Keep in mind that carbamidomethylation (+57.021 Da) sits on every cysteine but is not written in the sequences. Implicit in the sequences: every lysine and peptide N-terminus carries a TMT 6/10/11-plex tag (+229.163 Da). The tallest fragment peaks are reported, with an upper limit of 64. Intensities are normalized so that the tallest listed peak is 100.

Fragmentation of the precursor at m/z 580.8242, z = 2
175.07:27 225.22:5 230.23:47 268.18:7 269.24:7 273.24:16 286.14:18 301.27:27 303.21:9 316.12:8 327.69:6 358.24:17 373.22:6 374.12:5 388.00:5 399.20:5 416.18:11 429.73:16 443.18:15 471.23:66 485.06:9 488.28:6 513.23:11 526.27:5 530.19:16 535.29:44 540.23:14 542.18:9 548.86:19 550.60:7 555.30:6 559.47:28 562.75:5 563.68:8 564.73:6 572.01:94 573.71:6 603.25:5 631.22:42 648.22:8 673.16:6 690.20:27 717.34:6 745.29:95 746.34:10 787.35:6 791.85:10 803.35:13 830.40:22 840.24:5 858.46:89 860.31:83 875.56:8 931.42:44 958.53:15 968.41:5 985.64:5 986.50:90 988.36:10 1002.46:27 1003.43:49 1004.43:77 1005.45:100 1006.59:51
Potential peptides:
  AGLCNLQR - 99%
Modified residues: only the fixed ones
Calculated monoisotopic mass: 1159.6335 Da
Error: +0.3 ppm
Intensity explained: 54%
Bond coverage: 7 of 7
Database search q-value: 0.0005
Species: Paratrimastix pyriformis
Order not shown by the fragments: none
Fragment ions:
175.07 → y1 +R
303.21 → y2 +Q
416.18 → y3 +L
530.19 → y4 +N
690.20 → y5 +C
803.35 → y6 +L
860.31 → y7 +G
301.27 → b1 +A
358.24 → b2 +G
471.23 → b3 +L
631.22 → b4 +C
745.29 → b5 +N
858.46 → b6 +L
986.50 → b7 +Q
286.14 → y2-NH3
399.20 → y3-NH3
513.23 → y4-NH3
673.16 → y5-NH3
840.24 → b6-H2O
968.41 → b7-H2O
273.24 → a1
443.18 → a3
603.25 → a4
717.34 → a5
830.40 → a6
572.01 → p-H2O 2+
746.34 → b5 isotope

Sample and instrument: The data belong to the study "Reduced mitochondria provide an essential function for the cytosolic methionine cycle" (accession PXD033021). The sample under study is from Paratrimastix pyriformis. Experimental condition: material: cells; tmt channels: differential centrifugation subcellular fractions (LOPIT). The protease here was trypsin. Precursors were fragmented using CID; instrument: Orbitrap Fusion. Fragment m/z values are accurate only to about 0.5.